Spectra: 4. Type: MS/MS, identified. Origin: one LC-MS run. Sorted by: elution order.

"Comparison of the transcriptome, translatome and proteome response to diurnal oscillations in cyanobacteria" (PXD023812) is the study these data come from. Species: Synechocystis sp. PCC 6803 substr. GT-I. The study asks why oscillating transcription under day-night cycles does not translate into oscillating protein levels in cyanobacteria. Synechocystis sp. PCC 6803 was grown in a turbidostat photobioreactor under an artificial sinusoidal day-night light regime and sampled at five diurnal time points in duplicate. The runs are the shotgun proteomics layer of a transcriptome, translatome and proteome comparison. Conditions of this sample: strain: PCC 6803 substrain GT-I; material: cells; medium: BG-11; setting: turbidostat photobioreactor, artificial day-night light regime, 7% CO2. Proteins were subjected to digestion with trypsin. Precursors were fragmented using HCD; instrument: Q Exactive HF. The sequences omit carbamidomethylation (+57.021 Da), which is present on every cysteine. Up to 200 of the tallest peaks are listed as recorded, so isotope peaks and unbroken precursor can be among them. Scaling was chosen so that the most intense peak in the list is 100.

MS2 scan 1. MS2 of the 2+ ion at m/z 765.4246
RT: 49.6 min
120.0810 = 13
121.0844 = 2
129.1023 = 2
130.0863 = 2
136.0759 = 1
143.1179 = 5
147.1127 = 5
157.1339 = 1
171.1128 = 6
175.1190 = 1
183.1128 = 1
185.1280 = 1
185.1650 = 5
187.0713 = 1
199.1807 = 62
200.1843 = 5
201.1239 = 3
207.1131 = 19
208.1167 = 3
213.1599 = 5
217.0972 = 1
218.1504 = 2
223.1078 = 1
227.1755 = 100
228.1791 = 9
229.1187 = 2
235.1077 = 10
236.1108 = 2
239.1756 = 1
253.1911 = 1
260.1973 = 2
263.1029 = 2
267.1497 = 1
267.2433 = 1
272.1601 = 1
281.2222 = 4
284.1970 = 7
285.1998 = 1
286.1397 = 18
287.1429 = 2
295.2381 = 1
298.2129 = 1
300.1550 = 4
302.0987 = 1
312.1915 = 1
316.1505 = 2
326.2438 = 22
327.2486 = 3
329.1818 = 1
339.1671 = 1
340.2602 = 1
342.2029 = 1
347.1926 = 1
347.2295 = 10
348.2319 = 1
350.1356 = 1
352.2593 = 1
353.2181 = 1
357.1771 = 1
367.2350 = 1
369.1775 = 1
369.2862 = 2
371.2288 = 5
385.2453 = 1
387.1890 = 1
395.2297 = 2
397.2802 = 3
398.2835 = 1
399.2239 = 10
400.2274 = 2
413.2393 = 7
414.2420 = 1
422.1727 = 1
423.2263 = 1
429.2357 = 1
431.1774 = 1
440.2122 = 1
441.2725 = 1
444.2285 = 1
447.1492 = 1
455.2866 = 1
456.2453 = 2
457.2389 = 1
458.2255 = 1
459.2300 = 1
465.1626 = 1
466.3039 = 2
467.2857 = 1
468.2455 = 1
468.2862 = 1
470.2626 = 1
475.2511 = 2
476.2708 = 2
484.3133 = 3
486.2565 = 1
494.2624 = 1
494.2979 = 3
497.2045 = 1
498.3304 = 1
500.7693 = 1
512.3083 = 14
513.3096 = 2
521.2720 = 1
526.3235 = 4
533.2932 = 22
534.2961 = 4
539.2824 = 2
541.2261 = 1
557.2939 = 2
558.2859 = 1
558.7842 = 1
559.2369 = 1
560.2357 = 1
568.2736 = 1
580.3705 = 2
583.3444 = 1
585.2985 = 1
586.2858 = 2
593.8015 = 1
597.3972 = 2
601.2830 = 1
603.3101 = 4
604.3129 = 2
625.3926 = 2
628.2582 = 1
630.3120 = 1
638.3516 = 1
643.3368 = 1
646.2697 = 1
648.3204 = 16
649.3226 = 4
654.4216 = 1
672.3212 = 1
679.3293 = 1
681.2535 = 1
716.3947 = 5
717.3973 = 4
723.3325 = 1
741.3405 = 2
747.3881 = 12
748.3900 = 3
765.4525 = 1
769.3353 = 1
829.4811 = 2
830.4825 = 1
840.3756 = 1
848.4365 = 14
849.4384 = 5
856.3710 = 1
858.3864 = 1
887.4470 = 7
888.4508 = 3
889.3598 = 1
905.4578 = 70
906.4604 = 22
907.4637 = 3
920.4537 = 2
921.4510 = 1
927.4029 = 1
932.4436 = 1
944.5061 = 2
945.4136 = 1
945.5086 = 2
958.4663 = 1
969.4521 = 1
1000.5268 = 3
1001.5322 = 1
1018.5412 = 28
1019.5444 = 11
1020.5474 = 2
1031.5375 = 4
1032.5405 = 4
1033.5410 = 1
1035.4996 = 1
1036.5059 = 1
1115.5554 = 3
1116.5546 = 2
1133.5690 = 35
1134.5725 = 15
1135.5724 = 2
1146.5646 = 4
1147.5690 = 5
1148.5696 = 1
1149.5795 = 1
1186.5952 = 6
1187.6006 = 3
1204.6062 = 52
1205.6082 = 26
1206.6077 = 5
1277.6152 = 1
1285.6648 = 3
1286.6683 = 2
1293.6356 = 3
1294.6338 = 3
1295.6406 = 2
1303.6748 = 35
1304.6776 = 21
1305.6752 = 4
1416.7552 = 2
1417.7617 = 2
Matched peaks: 147.11 is y1 +K, 260.20 is y2 +L, 347.23 is y3 +S, 476.27 is y4 +E, 533.29 is y5 +G, 648.32 is y6 +D, 747.39 is y7 +V, 848.44 is y8 +T, 905.46 is y9 +G, 1018.54 is y10 +L, 1133.57 is y11 +D, 1204.61 is y12 +A, 1303.67 is y13 +V, 1416.76 is y14 +L, 227.18 is b2 +IL, 326.24 is b3 +V, 397.28 is b4 +A, 512.31 is b5 +D, 625.39 is b6 +L, 129.10 is y1-H2O, 130.09 is y1-NH3, 630.31 is y6-H2O, 887.45 is y9-H2O, 444.23 is y9-H2O++, 1000.53 is y10-H2O, 500.77 is y10-H2O++, 1115.56 is y11-H2O, 558.29 is y11-H2O++, 1186.60 is y12-H2O, 593.80 is y12-H2O++, 1285.66 is y13-H2O, 643.34 is y13-H2O++, 494.30 is b5-H2O, 199.18 is a2, 369.29 is a4, 484.31 is a5, 597.40 is a6, 143.12 is internal VA-CO, 171.11 is internal VA, 183.11 is internal TV-H2O, 185.17 is internal LV-CO, 187.07 is internal AD, 201.12 is internal TV, 213.16 is internal LV, 229.12 is internal DL, 272.16 is internal LGT, 284.20 is internal LVA, 286.14 is internal VAD, 300.16 is internal ADL, 302.10 is internal DGE, 316.15 is internal TVD, 357.18 is internal ADLG, 371.23 is internal LGTV, 387.19 is internal DLGT, 399.22 is internal LVAD, 200.18 is a2 isotope, 228.18 is b2 isotope, 285.20 is internal LVA isotope, 287.14 is internal VAD isotope, 327.25 is b3 isotope, 348.23 is y3 isotope, 398.28 is b4 isotope, 400.23 is internal LVAD isotope, 513.31 is b5 isotope, 534.30 is y5 isotope, 558.78 is y11-H2O++ isotope, 649.32 is y6 isotope, 748.39 is y7 isotope, 849.44 is y8 isotope, 888.45 is y9-H2O isotope, 906.46 is y9 isotope, 907.46 is y9 2nd isotope, 1001.53 is y10-H2O isotope, 1019.54 is y10 isotope, 1020.55 is y10 2nd isotope, 1116.55 is y11-H2O isotope, 1134.57 is y11 isotope, 1135.57 is y11 2nd isotope, 1187.60 is y12-H2O isotope, 1205.61 is y12 isotope, 1206.61 is y12 2nd isotope, 1286.67 is y13-H2O isotope, 1304.68 is y13 isotope, 1305.68 is y13 2nd isotope, 1417.76 is y14 isotope
Interpretation: ILVADLGTVDGESLK 0.99
Elemental formula: C67H116N16O24
Organism: Synechocystis sp.
Likely also present: SFFDSDIIQQEAK, 2+, precursor 764.37. Ions: 218.15 is y2, 235.11 is b2, 347.19 is y3, 475.25 is y4, 497.20 is b4, 603.31 is y5, 716.39 is y6, 829.48 is y7, 944.51 is y8, 1031.54 is y9, 1146.56 is y10, 1293.64 is y11

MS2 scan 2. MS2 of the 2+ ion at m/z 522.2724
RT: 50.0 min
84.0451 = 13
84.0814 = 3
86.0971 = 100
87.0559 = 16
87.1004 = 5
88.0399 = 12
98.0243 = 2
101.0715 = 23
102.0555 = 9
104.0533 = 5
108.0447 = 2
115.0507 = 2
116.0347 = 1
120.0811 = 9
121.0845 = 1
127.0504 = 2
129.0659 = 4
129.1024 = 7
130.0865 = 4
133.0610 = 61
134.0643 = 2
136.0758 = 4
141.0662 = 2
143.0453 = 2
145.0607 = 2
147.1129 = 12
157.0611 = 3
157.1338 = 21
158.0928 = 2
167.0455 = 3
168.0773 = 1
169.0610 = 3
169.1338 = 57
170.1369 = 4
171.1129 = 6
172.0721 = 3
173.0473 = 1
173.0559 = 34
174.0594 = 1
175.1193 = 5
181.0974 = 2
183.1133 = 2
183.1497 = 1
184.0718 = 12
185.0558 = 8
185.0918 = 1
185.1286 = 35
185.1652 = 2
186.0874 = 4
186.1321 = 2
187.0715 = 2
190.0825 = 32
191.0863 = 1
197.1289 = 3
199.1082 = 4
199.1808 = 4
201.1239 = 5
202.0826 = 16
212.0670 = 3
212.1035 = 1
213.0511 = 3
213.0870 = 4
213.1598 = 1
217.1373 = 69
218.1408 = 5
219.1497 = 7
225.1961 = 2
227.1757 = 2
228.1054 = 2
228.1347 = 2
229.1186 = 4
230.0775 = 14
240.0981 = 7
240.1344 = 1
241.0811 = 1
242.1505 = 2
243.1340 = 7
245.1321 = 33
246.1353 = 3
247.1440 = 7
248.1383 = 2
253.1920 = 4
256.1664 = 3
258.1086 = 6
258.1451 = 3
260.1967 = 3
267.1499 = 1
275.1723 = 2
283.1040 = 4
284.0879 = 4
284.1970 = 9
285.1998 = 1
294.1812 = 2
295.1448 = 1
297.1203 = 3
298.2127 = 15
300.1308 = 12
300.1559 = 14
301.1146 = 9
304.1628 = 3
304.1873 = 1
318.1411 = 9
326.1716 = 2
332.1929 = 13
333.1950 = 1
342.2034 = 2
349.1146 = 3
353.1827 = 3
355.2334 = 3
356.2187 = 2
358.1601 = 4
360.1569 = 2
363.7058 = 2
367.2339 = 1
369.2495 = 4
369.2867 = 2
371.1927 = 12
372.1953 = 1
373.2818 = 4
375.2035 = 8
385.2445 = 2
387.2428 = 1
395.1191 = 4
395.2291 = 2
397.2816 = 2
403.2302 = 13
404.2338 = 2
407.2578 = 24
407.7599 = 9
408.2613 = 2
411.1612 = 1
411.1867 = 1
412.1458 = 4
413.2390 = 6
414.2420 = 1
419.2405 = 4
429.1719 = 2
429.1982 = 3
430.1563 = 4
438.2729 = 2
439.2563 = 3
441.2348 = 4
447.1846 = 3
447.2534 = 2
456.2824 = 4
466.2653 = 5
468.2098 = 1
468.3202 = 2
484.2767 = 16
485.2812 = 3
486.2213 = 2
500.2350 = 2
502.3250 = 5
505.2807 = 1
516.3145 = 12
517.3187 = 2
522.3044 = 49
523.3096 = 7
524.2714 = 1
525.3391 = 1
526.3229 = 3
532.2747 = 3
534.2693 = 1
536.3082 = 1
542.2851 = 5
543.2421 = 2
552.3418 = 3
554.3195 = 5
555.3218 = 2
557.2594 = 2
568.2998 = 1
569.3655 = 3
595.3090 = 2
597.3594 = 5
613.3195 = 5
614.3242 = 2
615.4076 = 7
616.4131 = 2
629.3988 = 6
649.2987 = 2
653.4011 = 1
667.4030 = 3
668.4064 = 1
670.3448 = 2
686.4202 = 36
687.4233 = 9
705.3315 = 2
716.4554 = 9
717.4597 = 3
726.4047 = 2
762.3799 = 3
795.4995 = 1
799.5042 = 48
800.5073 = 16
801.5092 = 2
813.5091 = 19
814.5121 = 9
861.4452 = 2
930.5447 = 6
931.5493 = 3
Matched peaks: 133.06 is y1 +N, 190.08 is y2 +G, 318.14 is y3 +Q, 447.18 is y4 +E, 185.13 is b2 +LA, 298.21 is b3 +L, 369.25 is b4 +A, 484.28 is b5 +D, 597.36 is b6 +L, 726.40 is b7 +E, 115.05 is y1-H2O, 116.03 is y1-NH3, 172.07 is y2-H2O, 173.06 is y2-NH3, 300.13 is y3-H2O, 301.11 is y3-NH3, 429.17 is y4-H2O, 430.16 is y4-NH3, 543.24 is y5-NH3, 466.27 is b5-H2O, 157.13 is a2, 456.28 is a5, 569.37 is a6, 256.17 is internal ALA, 300.16 is internal LAD, 353.18 is internal LEQ-H2O, 358.16 is internal DLE, 371.19 is internal LEQ, 413.24 is internal LADL, 429.20 is internal ADLE, 486.22 is internal DLEQ, 84.05 is imm(E-H2O), 86.10 is imm(L/I), 87.06 is imm(N), 88.04 is imm(D), 101.07 is imm(Q), 102.06 is imm(E), 87.10 is imm(L/I) isotope, 134.06 is y1 isotope, 174.06 is y2-NH3 isotope, 186.13 is b2 isotope, 191.09 is y2 isotope, 372.20 is internal LEQ isotope, 414.24 is internal LADL isotope, 485.28 is b5 isotope
Interpretation: LALADLEQGN 0.99
Elemental formula: C44H74N12O17
Organism: Synechocystis sp.
Likely also present: LMLGLLAGQK, 2+, precursor 522.32. Ions: 147.11 is y1, 245.13 is b2, 275.17 is y2, 332.19 is y3, 403.23 is y4, 516.31 is y5, 629.40 is y6, 686.42 is y7, 799.50 is y8, 930.54 is y9

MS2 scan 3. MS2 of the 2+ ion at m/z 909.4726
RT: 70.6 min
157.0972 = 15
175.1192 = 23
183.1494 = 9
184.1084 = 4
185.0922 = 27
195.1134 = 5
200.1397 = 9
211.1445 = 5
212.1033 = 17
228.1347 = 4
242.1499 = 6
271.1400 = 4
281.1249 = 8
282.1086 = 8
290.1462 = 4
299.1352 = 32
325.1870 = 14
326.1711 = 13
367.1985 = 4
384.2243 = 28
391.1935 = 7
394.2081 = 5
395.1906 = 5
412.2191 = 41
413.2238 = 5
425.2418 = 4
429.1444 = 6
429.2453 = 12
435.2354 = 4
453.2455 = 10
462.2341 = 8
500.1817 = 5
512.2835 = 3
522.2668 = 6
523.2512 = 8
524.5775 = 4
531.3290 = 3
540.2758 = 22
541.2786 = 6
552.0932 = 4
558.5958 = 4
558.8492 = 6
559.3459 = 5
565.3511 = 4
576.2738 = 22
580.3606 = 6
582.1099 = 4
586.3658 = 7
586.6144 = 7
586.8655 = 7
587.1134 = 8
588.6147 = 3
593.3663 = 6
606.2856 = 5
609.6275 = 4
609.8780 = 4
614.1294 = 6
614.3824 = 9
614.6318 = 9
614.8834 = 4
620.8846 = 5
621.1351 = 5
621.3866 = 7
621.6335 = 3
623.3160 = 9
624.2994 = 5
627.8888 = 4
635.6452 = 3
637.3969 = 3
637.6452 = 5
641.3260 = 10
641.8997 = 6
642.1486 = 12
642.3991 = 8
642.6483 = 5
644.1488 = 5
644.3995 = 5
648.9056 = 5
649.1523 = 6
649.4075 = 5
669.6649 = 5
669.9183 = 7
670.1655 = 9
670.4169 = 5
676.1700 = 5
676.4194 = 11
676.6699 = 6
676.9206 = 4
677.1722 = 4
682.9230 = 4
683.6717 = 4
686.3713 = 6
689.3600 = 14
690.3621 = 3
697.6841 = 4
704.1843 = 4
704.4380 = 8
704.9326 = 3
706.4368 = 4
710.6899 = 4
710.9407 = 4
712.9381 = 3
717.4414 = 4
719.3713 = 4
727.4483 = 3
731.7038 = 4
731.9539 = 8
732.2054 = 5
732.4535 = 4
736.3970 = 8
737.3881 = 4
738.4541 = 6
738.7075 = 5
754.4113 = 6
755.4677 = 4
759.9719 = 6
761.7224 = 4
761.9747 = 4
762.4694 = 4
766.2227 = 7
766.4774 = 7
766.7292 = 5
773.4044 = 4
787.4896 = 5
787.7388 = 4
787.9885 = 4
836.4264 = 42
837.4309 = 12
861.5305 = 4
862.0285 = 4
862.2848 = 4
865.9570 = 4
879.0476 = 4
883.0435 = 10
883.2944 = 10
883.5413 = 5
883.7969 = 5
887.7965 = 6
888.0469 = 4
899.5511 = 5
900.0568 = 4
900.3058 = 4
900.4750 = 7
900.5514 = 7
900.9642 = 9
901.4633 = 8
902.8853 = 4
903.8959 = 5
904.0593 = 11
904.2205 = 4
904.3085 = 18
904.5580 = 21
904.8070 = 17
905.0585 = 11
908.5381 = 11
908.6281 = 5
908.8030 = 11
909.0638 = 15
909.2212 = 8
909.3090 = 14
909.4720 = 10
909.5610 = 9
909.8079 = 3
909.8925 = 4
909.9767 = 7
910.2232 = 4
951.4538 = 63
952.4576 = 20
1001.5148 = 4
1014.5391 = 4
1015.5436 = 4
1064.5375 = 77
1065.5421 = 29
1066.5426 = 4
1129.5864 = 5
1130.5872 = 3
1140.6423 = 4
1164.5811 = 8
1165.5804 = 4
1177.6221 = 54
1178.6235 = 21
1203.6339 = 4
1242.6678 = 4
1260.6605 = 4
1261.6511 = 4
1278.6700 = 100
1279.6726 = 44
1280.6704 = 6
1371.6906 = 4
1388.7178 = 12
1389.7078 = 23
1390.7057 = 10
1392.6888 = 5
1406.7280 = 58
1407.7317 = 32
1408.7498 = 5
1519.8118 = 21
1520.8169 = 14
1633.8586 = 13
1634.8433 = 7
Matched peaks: 175.12 is y1 +R, 290.15 is y2 +D, 391.19 is y3 +T, 462.23 is y4 +A, 576.27 is y5 +N, 689.36 is y6 +I, 836.43 is y7 +F, 951.45 is y8 +D, 1064.54 is y9 +L, 1177.62 is y10 +L, 1278.67 is y11 +T, 1406.73 is y12 +Q, 1519.81 is y13 +L, 1633.86 is y14 +N, 865.96 is y15++ +P, 185.09 is b2 +SP, 299.14 is b3 +N, 412.22 is b4 +L, 540.28 is b5 +Q, 641.33 is b6 +T, 754.41 is b7 +L, 1129.59 is b10 +LDF, 1242.67 is b11 +I, 1260.66 is y11-H2O, 1261.65 is y11-NH3, 1388.72 is y12-H2O, 1389.71 is y12-NH3, 281.12 is b3-H2O, 282.11 is b3-NH3, 394.21 is b4-H2O, 395.19 is b4-NH3, 522.27 is b5-H2O, 523.25 is b5-NH3, 623.32 is b6-H2O, 624.30 is b6-NH3, 736.40 is b7-H2O, 737.39 is b7-NH3, 157.10 is a2, 271.14 is a3, 384.22 is a4, 512.28 is a5, 900.48 is prec-H2O++, 900.96 is prec-NH3++, 909.47 is prec++, 184.11 is internal PN-CO, 200.14 is internal NL-CO, 212.10 is internal PN, 228.13 is internal NL, 242.15 is internal LQ, 325.19 is internal PNL, 453.25 is internal PNLQ, 413.22 is b4 isotope, 541.28 is b5 isotope, 690.36 is y6 isotope, 837.43 is y7 isotope, 901.46 is prec-NH3++ isotope, 952.46 is y8 isotope, 1065.54 is y9 isotope, 1066.54 is y9 2nd isotope, 1130.59 is b10 isotope, 1178.62 is y10 isotope, 1279.67 is y11 isotope, 1280.67 is y11 2nd isotope, 1390.71 is y12-NH3 isotope, 1407.73 is y12 isotope, 1520.82 is y13 isotope
Interpretation: SPNLQTLLDFINATDR 0.99
Elemental formula: C79H128N22O27
Organism: Synechocystis sp.

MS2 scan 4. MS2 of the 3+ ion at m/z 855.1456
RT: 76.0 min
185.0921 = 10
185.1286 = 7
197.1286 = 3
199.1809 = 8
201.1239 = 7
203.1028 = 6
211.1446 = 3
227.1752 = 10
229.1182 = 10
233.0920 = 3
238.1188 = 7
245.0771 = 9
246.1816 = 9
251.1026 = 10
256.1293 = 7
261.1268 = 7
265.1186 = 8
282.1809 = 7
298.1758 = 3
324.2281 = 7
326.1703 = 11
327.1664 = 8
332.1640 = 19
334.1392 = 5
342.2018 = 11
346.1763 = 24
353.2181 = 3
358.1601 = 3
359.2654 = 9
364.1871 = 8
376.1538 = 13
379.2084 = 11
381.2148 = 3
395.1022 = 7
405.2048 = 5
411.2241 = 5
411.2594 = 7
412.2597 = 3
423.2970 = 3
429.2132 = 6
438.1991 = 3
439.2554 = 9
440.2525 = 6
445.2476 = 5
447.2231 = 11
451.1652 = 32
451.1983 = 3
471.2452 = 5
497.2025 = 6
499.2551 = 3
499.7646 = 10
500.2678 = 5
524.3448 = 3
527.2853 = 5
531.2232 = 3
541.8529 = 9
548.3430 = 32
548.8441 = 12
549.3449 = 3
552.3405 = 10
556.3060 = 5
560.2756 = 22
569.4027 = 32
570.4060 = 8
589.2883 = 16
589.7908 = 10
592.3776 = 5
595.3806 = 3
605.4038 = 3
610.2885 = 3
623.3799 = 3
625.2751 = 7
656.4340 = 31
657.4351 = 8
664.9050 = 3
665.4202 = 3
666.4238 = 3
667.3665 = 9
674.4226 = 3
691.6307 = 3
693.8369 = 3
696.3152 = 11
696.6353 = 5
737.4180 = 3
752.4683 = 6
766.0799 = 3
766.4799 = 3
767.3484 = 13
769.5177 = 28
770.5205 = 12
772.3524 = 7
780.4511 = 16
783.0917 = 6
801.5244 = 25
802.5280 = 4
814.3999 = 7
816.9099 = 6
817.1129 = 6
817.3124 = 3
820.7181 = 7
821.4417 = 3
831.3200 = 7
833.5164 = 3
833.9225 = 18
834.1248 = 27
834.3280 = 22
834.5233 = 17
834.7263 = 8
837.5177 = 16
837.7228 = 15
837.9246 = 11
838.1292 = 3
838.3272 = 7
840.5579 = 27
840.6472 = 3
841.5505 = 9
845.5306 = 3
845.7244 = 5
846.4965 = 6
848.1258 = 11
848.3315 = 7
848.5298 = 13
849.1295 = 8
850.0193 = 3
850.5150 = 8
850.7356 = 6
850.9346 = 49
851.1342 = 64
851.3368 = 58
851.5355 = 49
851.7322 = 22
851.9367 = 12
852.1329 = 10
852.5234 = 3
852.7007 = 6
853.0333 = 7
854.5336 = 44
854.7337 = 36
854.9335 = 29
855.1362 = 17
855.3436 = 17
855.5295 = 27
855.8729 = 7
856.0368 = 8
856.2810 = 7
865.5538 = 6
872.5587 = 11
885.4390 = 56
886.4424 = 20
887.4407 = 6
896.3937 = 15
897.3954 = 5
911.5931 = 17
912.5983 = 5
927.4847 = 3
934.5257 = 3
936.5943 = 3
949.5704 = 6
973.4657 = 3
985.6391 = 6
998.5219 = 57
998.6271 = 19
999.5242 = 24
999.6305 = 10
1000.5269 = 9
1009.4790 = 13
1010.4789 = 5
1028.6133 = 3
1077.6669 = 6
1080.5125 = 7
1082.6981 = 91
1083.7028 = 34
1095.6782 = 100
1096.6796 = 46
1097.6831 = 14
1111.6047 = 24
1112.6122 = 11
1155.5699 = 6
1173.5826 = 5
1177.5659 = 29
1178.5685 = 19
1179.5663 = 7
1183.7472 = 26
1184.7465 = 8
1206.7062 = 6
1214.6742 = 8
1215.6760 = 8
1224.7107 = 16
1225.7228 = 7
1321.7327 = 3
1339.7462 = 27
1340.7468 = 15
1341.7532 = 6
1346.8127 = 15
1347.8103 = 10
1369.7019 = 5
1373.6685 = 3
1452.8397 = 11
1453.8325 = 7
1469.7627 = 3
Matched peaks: 246.18 is y2 +VK, 359.27 is y3 +L, 569.40 is y5 +PI, 656.43 is y6 +S, 769.52 is y7 +L, 840.56 is y8 +A, 911.59 is y9 +A, 998.63 is y10 +S, 1095.68 is y11 +P, 548.34 is y11++, 1339.75 is y13 +DE, 1452.84 is y14 +L, 185.13 is b2 +AL, 332.16 is b3 +M(ox), 445.25 is b4 +L, 560.28 is b5 +D, 772.35 is b7 +PD, 885.44 is b8 +L, 998.52 is b9 +L, 1111.60 is b10 +L, 1077.67 is y11-H2O, 1206.71 is y12-H2O, 821.44 is b8-CH4SO, 934.53 is b9-CH4SO, 238.12 is internal PSA-H2O, 256.13 is internal PSA, 298.18 is internal LSP, 324.23 is internal PIL, 326.17 is internal LDP, 327.17 is internal PSAA, 342.20 is internal DLL, 358.16 is internal LDE, 376.15 is internal M(ox)LD, 411.26 is internal LSPI, 423.30 is internal PILV, 439.26 is internal PDLL, 440.25 is internal PSAAL, 471.25 is internal LLDE, 527.29 is internal PSAALS, 552.34 is internal PDLLL, 665.42 is internal PDLLLL, 412.26 is internal LSPI isotope, 548.84 is y11++ isotope, 549.34 is y11++ 2nd isotope, 570.41 is y5 isotope, 657.44 is y6 isotope, 770.52 is y7 isotope, 886.44 is b8 isotope, 887.44 is b8 2nd isotope, 912.60 is y9 isotope, 999.52 is b9 isotope, 999.63 is y10 isotope, 1000.53 is b9 2nd isotope, 1096.68 is y11 isotope, 1097.68 is y11 2nd isotope, 1112.61 is b10 isotope, 1340.75 is y13 isotope, 1341.75 is y13 2nd isotope, 1453.83 is y14 isotope
Interpretation: ALM(ox)LDPDLLLLDEPSAALSPILVK 0.99
Elemental formula: C117H199N25O36S
Organism: Synechocystis sp.
Likely also present: YSIYTPLAPLLFLAK, 2+, precursor 855.50. Ions: 251.10 is b2, 364.19 is b3, 801.52 is y7, 872.56 is y8, 985.64 is y9, 1082.70 is y10, 1183.75 is y11, 1346.81 is y12